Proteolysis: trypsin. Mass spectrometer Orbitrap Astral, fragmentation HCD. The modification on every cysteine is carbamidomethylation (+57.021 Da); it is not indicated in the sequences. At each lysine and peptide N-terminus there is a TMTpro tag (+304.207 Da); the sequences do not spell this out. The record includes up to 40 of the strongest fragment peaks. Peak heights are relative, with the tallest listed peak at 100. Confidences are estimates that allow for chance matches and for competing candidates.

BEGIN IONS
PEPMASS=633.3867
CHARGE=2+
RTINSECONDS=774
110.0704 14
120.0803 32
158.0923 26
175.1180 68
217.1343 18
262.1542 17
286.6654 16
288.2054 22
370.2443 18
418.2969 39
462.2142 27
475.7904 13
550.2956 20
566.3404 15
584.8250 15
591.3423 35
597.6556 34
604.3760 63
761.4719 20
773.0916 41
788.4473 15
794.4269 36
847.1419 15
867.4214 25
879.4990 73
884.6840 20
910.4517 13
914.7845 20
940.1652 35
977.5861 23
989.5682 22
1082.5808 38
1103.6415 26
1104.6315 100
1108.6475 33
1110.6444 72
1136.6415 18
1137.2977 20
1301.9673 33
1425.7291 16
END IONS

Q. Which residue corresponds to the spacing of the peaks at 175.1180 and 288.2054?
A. The gap is 113.0874, which matches leucine or isoleucine (L/I), residue mass 113.0841.

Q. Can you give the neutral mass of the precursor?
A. Multiplying (m/z − 1.00728) by 2 gives a neutral mass of 1264.759 Da.

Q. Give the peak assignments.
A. 175.1180: y(1) +R, 288.2054: y(2) +L, 418.2969: b(1) +L, 604.3760: b(2) +W, 879.4990: b(4) +FQ, 158.0923: y(1)-NH3, 370.2443: y(3)-NH3, 462.2142: WFQ internal, 120.0803: imm(F)

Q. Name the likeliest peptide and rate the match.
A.
#1 LWFQVLR (prob. 95%)